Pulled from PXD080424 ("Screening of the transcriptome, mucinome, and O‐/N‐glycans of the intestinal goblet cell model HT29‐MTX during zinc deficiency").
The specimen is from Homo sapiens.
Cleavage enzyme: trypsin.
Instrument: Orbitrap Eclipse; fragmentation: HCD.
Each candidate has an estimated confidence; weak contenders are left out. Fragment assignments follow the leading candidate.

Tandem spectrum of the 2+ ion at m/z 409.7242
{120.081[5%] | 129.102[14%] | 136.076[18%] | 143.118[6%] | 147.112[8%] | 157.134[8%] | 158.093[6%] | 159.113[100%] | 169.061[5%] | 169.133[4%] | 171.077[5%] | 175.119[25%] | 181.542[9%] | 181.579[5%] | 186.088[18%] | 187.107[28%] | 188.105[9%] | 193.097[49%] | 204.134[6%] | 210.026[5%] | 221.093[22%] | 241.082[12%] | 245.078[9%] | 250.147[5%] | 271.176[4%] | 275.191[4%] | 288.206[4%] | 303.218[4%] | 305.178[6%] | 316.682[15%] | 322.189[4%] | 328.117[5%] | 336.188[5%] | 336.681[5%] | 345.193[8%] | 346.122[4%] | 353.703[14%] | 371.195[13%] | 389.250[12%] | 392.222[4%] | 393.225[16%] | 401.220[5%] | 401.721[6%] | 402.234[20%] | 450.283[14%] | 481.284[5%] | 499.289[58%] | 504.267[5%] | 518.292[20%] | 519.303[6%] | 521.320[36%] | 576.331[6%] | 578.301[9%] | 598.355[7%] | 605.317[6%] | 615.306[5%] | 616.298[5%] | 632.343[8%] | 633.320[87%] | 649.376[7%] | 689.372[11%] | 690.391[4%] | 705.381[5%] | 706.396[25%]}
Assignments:
147.112  y1+ +K
204.134  y2+ +G
305.178  y3+ +T
402.234  y4+ +P
499.289  y5+ +P
250.147  y5++
598.355  y6+ +V
221.093  b2+ +GY
615.306  b6+
129.102  y1-H2O+
187.107  y2-NH3+
481.284  y5-H2O+
193.097  a2+
136.076  immonium Y
Proposed sequence: GYVPPTGK
Confidence in the match: very strong
Modifications: none | Monoisotopic mass: 817.4334 Da | Cleavages seen: 6 of 7 | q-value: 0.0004 | Source protein: Galectin-4 (LGALS4, P56470) | Residues: 212-219 | Taxon: Homo sapiens | Observed mass: 817.434 Da | Order not shown by the fragments: G1-Y2